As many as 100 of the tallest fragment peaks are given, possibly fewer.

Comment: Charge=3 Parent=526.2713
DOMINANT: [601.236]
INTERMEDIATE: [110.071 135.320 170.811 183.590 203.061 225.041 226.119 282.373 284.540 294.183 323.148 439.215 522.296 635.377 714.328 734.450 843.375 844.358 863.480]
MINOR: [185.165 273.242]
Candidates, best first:
- HNAYDLEVIDIFK: 0.99
PTMs: none | Precursor mass error: -0.8 ppm | Explained intensity: 75% | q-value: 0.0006 | Protein: Poly [ADP-ribose] polymerase 1 (PARP1, P09874) | Position in protein: 826-838 | Measured neutral mass: 1575.792 Da | Termini: one end was not made by the enzyme | Residues the ladder does not order: H1-A3, Y4-D5, D10-I11, F12-K13
Fragment assignments:
m/z 110.071: imm(H)
m/z 294.183: y2+
m/z 323.148: b3+
m/z 522.296: y4+
m/z 601.236: b5+
m/z 635.377: y5+
m/z 714.328: b6+
m/z 734.450: y6+
m/z 843.375: b7+
m/z 863.480: y7+

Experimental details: organism=Homo sapiens. Experimental condition: strain: HEK293T; material: cell lysate immunoprecipitate; genotype: overexpression of tagged ZMYND8, ubiquitin and SPOP. Digested with trypsin. Acquisition was done on LTQ Orbitrap Elite. Fragment peaks have been charge-reduced to 1+ wherever their charge could be determined.